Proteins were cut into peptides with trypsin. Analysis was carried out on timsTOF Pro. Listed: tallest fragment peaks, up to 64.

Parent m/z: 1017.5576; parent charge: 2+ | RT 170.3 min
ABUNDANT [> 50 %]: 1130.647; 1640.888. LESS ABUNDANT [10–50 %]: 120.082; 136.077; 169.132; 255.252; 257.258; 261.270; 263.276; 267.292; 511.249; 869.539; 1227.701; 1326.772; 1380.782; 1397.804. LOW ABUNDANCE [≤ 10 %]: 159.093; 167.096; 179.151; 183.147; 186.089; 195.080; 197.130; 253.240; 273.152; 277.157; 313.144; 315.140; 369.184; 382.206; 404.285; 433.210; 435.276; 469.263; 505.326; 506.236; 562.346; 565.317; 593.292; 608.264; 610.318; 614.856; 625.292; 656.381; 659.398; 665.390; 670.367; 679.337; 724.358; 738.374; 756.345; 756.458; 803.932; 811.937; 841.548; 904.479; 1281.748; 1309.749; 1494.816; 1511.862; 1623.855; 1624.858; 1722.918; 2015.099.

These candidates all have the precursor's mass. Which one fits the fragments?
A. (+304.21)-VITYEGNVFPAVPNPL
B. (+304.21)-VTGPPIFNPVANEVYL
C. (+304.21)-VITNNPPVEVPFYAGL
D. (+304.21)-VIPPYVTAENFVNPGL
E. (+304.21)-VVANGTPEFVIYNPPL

Best fit: B

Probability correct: 0.99
Ion assignments: 904.48 = y(8) | 404.29 = b(1) | 505.33 = b(2) | 562.35 = b(3) | 659.40 = b(4) | 756.46 = b(5) | 869.54 = b(6) | 1130.65 = b(8) | 1227.70 = b(9) | 1326.77 = b(10) | 1397.80 = b(11) | 1511.86 = b(12) | 1640.89 = b(13) | 1309.75 = b(10)-NH3 | 1380.78 = b(11)-NH3 | 1494.82 = b(12)-NH3 | 1623.86 = b(13)-NH3 | 1722.92 = b(14)-NH3 | 841.55 = a(6) | 382.21 = internal-NPVA | 511.25 = internal-PVANE | 610.32 = internal-PVANEV | 120.08 = F immonium | 136.08 = Y immonium | 1624.86 = b(13)-NH3 isotope